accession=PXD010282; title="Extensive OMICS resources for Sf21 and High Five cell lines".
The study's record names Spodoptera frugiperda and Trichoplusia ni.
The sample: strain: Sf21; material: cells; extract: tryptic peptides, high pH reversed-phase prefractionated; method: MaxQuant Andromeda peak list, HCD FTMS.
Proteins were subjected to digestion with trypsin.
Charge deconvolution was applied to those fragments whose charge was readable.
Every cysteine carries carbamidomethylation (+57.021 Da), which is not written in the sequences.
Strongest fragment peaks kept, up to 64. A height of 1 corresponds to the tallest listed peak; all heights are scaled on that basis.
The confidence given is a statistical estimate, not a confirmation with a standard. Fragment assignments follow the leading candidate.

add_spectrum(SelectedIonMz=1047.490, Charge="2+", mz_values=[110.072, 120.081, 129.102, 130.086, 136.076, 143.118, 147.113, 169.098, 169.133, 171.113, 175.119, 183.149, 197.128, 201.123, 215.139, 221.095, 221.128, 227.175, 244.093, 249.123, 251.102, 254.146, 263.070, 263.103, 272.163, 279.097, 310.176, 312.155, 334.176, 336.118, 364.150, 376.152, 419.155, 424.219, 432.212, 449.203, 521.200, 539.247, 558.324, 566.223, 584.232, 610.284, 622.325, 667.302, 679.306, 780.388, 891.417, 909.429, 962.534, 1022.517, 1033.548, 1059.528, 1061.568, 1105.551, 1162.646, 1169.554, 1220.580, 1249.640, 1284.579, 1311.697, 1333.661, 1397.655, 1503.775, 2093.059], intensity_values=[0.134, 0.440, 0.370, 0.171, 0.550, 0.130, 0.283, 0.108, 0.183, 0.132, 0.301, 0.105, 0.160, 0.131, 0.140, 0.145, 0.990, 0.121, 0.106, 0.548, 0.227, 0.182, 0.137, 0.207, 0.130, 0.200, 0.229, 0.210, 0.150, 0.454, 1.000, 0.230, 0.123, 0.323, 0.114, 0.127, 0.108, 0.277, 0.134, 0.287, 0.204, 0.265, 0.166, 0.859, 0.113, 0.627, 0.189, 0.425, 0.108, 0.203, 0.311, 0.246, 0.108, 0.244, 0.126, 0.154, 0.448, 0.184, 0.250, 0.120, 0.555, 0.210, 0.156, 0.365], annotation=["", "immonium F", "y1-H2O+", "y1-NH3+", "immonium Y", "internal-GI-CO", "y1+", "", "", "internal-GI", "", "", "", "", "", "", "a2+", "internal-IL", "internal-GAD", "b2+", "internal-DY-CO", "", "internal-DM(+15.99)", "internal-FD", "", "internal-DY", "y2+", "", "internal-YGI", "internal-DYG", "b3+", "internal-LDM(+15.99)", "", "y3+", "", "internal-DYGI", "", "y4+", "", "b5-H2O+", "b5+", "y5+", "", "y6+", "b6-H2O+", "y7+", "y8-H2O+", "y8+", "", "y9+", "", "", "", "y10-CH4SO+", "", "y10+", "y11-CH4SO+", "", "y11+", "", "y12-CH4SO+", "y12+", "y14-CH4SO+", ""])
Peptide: TFDYGILDM(+15.99)IELGADNYK
Reliability: very strong
Mods: oxidation on M9 | Elemental formula: C94H140N20O32S | Share of listed intensity explained: 75% | Cleavages seen: 15 of 17 | Precursor neutral mass: 2092.965 Da